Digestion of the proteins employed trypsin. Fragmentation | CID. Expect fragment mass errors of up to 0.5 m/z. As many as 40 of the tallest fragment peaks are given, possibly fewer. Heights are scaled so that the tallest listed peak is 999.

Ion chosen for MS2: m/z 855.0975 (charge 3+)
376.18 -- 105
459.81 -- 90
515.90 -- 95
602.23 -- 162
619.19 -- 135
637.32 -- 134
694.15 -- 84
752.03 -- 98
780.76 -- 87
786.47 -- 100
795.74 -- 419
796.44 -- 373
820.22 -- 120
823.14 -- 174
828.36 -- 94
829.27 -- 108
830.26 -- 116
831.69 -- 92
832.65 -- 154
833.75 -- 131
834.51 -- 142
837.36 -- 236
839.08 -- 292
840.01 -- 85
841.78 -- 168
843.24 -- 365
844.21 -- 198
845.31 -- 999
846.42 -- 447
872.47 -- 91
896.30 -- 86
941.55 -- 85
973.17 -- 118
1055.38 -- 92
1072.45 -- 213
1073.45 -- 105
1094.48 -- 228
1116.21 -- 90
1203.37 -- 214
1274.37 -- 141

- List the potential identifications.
  (+229.16)-VMPSDLSLMADNSQPENEK(+229.16) (secure)

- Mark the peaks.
  y_1	376.18
y_3	619.19
y_5	845.31
b_6	872.47
b_8	1072.45
b_9	1203.37
b_10	1274.37
b_13^2+	795.74
b_18^2+	1094.48
y_13-H2O^2+	837.36
b_9^2+ or y_3-NH3	602.23
y_6 or b_16^2+	973.17
b_8 13C	1073.45

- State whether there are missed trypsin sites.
  None were missed.

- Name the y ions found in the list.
  y1, y3 and y5.

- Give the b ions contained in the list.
  b6, b8, b9, b10, b13 and b18.